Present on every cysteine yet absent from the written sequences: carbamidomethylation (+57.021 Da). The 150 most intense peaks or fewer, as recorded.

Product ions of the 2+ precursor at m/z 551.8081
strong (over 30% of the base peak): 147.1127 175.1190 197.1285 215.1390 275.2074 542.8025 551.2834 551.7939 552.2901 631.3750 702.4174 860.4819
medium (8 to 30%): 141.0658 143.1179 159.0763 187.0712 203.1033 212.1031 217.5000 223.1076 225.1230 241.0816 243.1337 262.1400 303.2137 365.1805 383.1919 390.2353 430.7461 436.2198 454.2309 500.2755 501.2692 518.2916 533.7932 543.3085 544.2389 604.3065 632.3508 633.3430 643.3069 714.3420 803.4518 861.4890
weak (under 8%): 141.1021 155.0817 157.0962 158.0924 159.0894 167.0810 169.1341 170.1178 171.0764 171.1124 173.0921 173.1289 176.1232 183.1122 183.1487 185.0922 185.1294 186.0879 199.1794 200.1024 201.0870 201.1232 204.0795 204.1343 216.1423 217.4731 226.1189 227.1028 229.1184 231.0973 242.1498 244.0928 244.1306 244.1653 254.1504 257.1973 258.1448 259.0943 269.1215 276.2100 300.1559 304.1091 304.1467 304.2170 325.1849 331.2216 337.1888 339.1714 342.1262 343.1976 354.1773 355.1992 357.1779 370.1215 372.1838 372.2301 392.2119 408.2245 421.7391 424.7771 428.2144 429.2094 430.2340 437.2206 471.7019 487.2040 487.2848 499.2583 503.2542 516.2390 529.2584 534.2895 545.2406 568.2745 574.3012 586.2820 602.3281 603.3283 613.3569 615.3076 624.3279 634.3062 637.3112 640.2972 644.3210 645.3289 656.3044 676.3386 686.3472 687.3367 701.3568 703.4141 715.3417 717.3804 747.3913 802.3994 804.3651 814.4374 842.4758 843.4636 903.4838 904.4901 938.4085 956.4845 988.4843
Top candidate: ELGTALQDKK (99%)
Elemental formula: C47H83N13O17
Calculated monoisotopic mass: 1101.6030 Da
Error: -1.2 ppm
Intensity explained: 44%
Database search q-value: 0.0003
Protein match: Nuclear mitotic apparatus protein 1 (NUMA1, A0ABI0P0E9)
Position in protein: 364-373
Neutral mass: 1101.602 Da
Order not fixed by the main ion series: none
Ion assignments: 141.0658 internal GT-H2O, 143.1179 internal LG-CO, 147.1127 y1, 155.0817 internal TA-H2O, 159.0763 internal GT, 171.1124 internal LG, 173.0921 internal TA, 185.1294 internal AL, 215.1390 a2, 216.1423 a2+i, 225.1230 b2-H2O, 242.1498 internal LQ, 243.1337 b2, 244.0928 internal QD, 244.1306 internal DK, 257.1973 y2-H2O, 275.2074 y2, 276.2100 y2+i, 300.1559 b3, 343.1976 y6-NH3²⁺, 357.1779 internal LQD, 372.2301 y3-H2O, 383.1919 b4-H2O, 390.2353 y3, 421.7391 y8-H2O²⁺, 428.2144 internal ALQD, 430.7461 y8²⁺, 454.2309 b5-H2O, 487.2848 y9²⁺, 500.2755 y4-H2O, 501.2692 y4-NH3, 518.2916 y4, 542.8025 parent-H2O²⁺, 543.3085 parent-H2O²⁺+i, 613.3569 y5-H2O, 631.3750 y5, 702.4174 y6, 803.4518 y7, 842.4758 y8-H2O, 843.4636 y8-NH3, 860.4819 y8, 861.4890 y8+i

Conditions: The analysed material came from Bos taurus. Sample conditions: material: anterior pituitary; time: 21 weeks of age. Digestion of the proteins employed trypsin. The measurements used Q Exactive HF as the mass spectrometer and HCD for fragmentation.